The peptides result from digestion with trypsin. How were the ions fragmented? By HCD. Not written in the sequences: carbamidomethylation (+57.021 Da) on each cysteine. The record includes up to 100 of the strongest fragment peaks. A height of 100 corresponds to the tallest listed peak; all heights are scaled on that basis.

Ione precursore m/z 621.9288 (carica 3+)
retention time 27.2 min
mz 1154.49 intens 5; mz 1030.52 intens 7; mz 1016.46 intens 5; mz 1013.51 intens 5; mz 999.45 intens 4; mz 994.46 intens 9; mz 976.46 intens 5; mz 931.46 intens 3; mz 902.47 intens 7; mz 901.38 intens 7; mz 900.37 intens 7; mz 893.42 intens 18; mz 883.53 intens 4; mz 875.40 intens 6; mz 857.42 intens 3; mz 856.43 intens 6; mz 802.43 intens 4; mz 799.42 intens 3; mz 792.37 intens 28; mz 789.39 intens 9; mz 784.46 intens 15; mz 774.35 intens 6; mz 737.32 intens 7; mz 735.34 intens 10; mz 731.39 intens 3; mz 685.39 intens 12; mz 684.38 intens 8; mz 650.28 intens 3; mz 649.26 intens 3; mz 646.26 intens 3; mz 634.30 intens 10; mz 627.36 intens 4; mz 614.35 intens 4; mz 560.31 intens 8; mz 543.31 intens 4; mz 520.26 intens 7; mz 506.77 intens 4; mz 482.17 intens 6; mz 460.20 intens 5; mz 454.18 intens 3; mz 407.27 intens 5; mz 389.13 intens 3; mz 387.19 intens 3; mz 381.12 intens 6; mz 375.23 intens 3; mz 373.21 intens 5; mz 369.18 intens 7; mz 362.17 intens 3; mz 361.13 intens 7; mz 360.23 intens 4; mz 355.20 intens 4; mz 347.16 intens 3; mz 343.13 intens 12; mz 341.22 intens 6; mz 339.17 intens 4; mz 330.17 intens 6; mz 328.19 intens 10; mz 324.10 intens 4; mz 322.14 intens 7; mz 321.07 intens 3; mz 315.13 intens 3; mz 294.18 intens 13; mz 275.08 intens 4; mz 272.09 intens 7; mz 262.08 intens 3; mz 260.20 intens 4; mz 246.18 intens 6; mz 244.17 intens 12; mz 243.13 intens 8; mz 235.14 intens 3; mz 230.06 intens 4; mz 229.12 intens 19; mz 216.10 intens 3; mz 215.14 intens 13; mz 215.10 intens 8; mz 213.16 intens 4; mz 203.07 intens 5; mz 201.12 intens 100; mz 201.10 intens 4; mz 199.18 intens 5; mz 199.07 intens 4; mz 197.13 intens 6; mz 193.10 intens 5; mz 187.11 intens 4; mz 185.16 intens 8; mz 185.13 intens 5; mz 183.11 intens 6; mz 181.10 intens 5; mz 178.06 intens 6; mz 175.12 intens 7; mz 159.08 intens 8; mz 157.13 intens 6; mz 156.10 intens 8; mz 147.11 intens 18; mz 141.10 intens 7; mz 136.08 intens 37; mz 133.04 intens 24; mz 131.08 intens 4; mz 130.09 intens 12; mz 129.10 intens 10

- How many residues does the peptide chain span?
  Number of residues: 16.

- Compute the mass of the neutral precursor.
  1862.765 Da, calculated as (m/z − 1.00728) × 3.

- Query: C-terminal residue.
  Lysine (K)

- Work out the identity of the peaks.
  147.11: y1 +K | 246.18: y2 +V | 360.23: y3 +N | 520.26: y4 +C | 634.30: y5 +N | 735.34: y6 +T | 792.37: y7 +G | 893.42: y8 +T | 994.46: y9 +T | 1154.49: y10 +C | 229.12: b2 +DI | 330.17: b3 +T | 387.19: b4 +G | 129.10: y1-H2O | 130.09: y1-NH3 | 774.35: y7-H2O | 875.40: y8-H2O | 976.46: y9-H2O | 369.18: b4-H2O | 201.12: a2 | 131.08: internal-TG-CO | 159.08: internal-TG | 197.13: internal-IT-H2O | 215.14: internal-IT | 216.10: internal-TN | 262.08: internal-CT | 275.08: internal-NC | 321.07: internal-CC | 322.14: internal-TGY | 324.10: internal-YC | 381.12: internal-GYC | 389.13: internal-NCN | 482.17: internal-TGYC | 133.04: immonium C(cam) | 136.08: immonium Y

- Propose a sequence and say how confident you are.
  - DITGYCCTTGTNCNVK - near certain

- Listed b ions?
  b2, b3 and b4.

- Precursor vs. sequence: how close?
  From the calculated m/z, 621.9272, an error of +2.6 ppm follows.

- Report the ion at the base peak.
  mz=201.12; ion=a2; description=the first 2 residues (DI), charge 1+, minus CO